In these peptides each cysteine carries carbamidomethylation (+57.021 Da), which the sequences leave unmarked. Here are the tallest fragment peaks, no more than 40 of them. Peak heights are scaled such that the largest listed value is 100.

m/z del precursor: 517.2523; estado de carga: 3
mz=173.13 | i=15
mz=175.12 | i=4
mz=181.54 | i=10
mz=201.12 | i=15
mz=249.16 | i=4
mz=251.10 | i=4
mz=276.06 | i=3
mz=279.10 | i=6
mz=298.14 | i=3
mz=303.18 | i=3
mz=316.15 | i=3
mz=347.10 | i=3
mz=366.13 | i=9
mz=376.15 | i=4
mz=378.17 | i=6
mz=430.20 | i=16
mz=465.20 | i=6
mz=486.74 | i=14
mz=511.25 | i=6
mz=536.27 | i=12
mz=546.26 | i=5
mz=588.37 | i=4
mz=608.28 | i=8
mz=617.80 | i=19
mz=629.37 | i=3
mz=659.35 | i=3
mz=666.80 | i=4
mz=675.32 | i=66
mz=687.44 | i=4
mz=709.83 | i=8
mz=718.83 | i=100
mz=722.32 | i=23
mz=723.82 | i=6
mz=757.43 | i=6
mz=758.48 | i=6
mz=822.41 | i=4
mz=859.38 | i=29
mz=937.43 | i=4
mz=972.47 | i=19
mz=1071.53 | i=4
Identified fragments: 175.12 [y1], 608.28 [y5], 722.32 [y6], 859.38 [y7], 430.20 [y7^2+], 972.47 [y8], 486.74 [y8^2+], 1071.53 [y9], 536.27 [y9^2+], 617.80 [y10^2+], 675.32 [y11^2+], 718.83 [y12^2+], 201.12 [b2], 316.15 [b3], 666.80 [y11-NH3^2+], 709.83 [y12-H2O^2+], 298.14 [b3-H2O], 173.13 [a2], 511.25 [prec-H2O^3+], 251.10 [internal DY-CO], 279.10 [internal DY], 366.13 [internal SDY], 378.17 [internal DYV], 465.20 [internal SDYV]
Suggested sequence: LSDYVLHNSNTMR
Confidence: 0.99
Competing matches: none close
Modified residues: none | Calculated monoisotopic mass: 1548.7355 Da | Mass error: -0.3 ppm | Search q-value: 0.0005 | Protein: 26S proteasome non-ATPase regulatory subunit 2 (PSMD2, Q13200) | Protein's organism: Homo sapiens | Precursor neutral mass: 1548.735 Da | Order taken from the database: S9-M12

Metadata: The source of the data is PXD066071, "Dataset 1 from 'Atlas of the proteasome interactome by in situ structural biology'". Species: Homo sapiens. Conditions of this sample: treatment: in situ SDA crosslinking with UV; fraction: SEC fraction 6. enzyme=trypsin. Instrument for these spectra: Orbitrap Eclipse.